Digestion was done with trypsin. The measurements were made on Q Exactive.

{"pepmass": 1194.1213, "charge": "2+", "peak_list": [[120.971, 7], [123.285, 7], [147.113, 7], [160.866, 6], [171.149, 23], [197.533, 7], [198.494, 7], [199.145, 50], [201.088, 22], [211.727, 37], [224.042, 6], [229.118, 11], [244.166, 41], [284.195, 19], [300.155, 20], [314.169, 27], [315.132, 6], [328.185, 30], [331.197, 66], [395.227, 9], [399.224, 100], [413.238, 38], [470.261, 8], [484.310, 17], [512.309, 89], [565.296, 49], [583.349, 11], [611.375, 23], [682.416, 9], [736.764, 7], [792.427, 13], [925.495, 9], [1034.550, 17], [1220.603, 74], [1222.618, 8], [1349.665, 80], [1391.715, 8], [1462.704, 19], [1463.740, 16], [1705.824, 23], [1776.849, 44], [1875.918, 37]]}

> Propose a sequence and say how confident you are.
#1 VVEAIVADQIEGEELNISFSPK, confident, 99%

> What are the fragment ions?
b(4) (399.224) | b(5) (512.309) | y(12) (1349.665) | y(11) (1220.603) | y(3) (331.197) | b(2) (199.145) | y(5) (565.296) | y(16) (1776.849) | y(2) (244.166) | int. VEAI (413.238) | y(17) (1875.918) | b(3) (328.185) | y(3)-NH3 (314.169) | b(6) (611.375) | y(15) (1705.824) | a(2) (171.149) | int. EA (201.088) | int. VEA (300.155) | int. AIV (284.195) | y(9) (1034.550) | a(5) (484.310) | y(7) (792.427) | int. VE (229.118) | b(9) (925.495) | b(7) (682.416) | int. ELNI (470.261) | y(1) (147.113) | int. ADQ (315.132)